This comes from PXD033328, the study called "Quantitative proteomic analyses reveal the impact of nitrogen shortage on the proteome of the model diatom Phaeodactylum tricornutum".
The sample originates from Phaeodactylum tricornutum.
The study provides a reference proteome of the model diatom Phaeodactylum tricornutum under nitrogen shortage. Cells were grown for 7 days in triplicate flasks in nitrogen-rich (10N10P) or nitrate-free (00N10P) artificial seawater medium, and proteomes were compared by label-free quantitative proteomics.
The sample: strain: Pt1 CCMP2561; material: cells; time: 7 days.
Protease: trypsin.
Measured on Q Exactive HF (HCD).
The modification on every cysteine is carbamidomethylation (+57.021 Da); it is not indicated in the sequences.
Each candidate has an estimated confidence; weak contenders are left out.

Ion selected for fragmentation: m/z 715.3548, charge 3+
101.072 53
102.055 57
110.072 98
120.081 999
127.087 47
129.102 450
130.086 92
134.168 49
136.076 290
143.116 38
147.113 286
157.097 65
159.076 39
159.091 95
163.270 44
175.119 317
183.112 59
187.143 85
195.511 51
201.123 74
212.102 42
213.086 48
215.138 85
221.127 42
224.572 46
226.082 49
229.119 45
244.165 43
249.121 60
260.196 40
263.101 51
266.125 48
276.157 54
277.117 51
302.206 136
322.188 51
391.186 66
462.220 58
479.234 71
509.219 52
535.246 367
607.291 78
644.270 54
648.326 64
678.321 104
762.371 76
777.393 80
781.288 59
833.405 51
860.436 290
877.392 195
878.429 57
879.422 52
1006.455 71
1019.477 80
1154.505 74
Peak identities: 175.12 (y(1)) | 535.25 (y(5)) | 648.33 (y(6)) | 762.37 (y(7)) | 877.39 (y(8)) | 1006.46 (y(9)) | 833.41 (y(15)^2) | 479.23 (b(4)) | 607.29 (b(5)) | 678.32 (b(6)) | 777.39 (b(7)) | 226.08 (b(2)-17) | 860.44 (b(8)-18) | 183.11 (internal VT-18) | 187.14 (internal TI-28) | 201.12 (internal VT) | 215.14 (internal TI) | 249.12 (internal FE-28) | 266.13 (internal HQ) | 277.12 (internal FE) | 101.07 (imm Q) | 102.06 (imm E) | 110.07 (imm H) | 120.08 (imm F)
Peptide candidates: {"NQVHQAVTIFEDNLGSSER": "highly likely, 90%"}
PTMs: none; Formula: C90H142N28O33; Precursor mass error: +6.1 ppm; Share of listed intensity explained: 56%; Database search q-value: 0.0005; From protein: Uncharacterized protein (PHATRDRAFT_46336, B7G0V7); Protein positions: 282-300; Organism: Phaeodactylum tricornutum; Observed mass: 2143.043 Da; Stretches of unproven order: N1-H4, T8-F10, G15-E18